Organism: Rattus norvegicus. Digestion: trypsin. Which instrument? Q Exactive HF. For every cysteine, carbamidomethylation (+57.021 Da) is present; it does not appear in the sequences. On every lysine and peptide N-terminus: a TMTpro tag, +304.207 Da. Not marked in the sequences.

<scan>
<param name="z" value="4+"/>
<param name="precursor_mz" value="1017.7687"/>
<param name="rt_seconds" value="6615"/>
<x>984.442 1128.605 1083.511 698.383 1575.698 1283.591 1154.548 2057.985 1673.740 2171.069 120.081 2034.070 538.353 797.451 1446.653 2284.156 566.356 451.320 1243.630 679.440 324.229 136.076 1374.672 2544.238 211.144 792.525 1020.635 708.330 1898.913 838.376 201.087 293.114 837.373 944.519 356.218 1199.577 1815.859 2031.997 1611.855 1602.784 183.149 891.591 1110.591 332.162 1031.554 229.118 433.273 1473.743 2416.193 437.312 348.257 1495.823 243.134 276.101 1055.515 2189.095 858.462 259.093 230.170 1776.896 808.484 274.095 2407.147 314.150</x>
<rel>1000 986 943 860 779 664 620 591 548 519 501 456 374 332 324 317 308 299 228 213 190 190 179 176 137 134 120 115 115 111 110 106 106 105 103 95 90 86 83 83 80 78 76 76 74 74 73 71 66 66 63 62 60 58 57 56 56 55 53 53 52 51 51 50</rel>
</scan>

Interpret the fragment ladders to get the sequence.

The 4+ precursor ion, m/z 1017.7687, has neutral mass 4067.046 Da.

y ladder, starting at 19.018 for water plus a proton, read from the C-terminus:
y1 451.320: +432.302 = K(+304.21)
y2 538.353: +87.033 = S
y3 698.383: +160.030 = C(+57.02)
y4 797.451: +99.068 = V
y5 944.519: +147.068 = F
y6 1031.554: +87.035 = S
y7 1128.605: +97.051 = P
y8 1243.630: +115.025 = D
y9 1374.672: +131.042 = M
y10 1473.743: +99.071 = V
y11 1602.784: +129.041 = E
What is left from the last y ion to MH+: 2465.27 = an open gap

From the N-terminus, the b series, with one proton (1.007) as its origin:
b1 433.273: +432.266 = Q with the terminal +304.21
b3 708.330: +275.057 = a gap, perhaps C(+57.02) + D
b4 837.373: +129.043 = E
b5 984.442: +147.069 = F
b6 1083.511: +99.069 = V
b7 1154.548: +71.037 = A
b8 1283.591: +129.043 = E
b9 1446.653: +163.062 = Y
b10 1575.698: +129.045 = E
b ion 1898.913: +323.215 = an open gap

Across the two ladders, b 1898.913 to the complement of y 1602.784: 567.36 = an open gap

Combined: Q[gap 275.057]EFVAEYE[gap 323.215][gap 567.36]EVMDPSFVCSK. These steps give only the mass of each gap.

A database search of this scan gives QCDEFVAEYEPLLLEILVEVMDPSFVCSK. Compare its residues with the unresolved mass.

C[+57.0215]D accounts for the 275.057 gap (calc. 275.058).
PLL accounts for the 323.215 gap (calc. 323.221).
LEILV accounts for the 567.36 gap (calc. 567.363).
Its calculated mass is 4067.048 Da, and the precursor gives 4067.046.

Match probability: 99%
Explained peaks: imm F at 120.081 | imm Y at 136.076 | internal PL-28 at 183.149 | internal AE at 201.087 | internal PL at 211.144 | internal VE at 229.118 | internal LE at 243.134 | internal EY at 293.114 | internal PSF-18 at 314.150 | internal PLL at 324.229 | internal PSF at 332.162 | internal LLE at 356.218 | b1 at 433.273 | internal PLLL at 437.312 | y1 at 451.320 | y2 at 538.353 | internal PLLLE at 566.356 | internal PLLLEI at 679.440 | y3 at 698.383 | b3 at 708.330 | y4 at 797.451 | b4 at 837.373 | b4 M+1 at 838.376 | y5 at 944.519 | b5 at 984.442 | y6 at 1031.554 | a6 at 1055.515 | b6 at 1083.511 | y7-18 at 1110.591 | y7 at 1128.605 | b7 at 1154.548 | y8 at 1243.630 | b8 at 1283.591 | y9 at 1374.672 | b9 at 1446.653 | y10 at 1473.743 | b10 at 1575.698 | y11 at 1602.784 | b13 at 1898.913